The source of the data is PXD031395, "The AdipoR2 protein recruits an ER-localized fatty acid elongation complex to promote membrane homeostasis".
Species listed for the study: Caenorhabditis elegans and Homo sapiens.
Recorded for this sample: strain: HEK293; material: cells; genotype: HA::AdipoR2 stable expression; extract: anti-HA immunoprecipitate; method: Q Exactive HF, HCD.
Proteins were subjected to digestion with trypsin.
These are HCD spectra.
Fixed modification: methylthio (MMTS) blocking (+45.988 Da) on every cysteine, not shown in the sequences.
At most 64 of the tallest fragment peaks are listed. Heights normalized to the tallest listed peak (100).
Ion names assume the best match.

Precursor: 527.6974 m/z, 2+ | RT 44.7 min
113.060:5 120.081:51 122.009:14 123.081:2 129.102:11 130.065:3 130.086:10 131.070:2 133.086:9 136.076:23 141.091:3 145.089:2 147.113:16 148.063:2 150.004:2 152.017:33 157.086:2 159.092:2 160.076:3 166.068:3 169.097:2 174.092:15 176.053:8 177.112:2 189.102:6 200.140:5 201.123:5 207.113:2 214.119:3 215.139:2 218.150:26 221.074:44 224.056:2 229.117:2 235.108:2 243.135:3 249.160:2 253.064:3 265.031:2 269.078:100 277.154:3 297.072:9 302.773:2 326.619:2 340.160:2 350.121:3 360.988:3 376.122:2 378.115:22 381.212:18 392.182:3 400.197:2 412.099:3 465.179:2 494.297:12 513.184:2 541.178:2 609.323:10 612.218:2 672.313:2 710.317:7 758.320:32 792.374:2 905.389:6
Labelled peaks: [(147.113, "y1"), (218.150, "y2"), (381.212, "y3"), (494.297, "y4"), (609.323, "y5"), (758.320, "y6"), (905.389, "y7"), (297.072, "b2"), (129.102, "y1-H2O"), (130.086, "y1-NH3"), (200.140, "y2-H2O"), (201.123, "y2-NH3"), (122.009, "a1"), (269.078, "a2"), (207.113, "internal YA-CO"), (229.117, "internal DL"), (235.108, "internal YA"), (249.160, "internal LY-CO"), (265.031, "internal CD"), (277.154, "internal LY"), (378.115, "internal CDL"), (392.182, "internal DLY"), (412.099, "internal FCD"), (541.178, "internal CDLY"), (120.081, "F immonium"), (136.076, "Y immonium")]
Proposed peptide: CFCDLYAK - 0.99
Mods: only the fixed ones; Elemental formula: C45H67N9O12S4; Error: +1.0 ppm; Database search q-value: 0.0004; Protein match: Four and a half LIM domains protein 2 (FHL2, Q14192); Protein positions: 212-219; Measured neutral mass: 1053.380 Da; Order taken from the database: none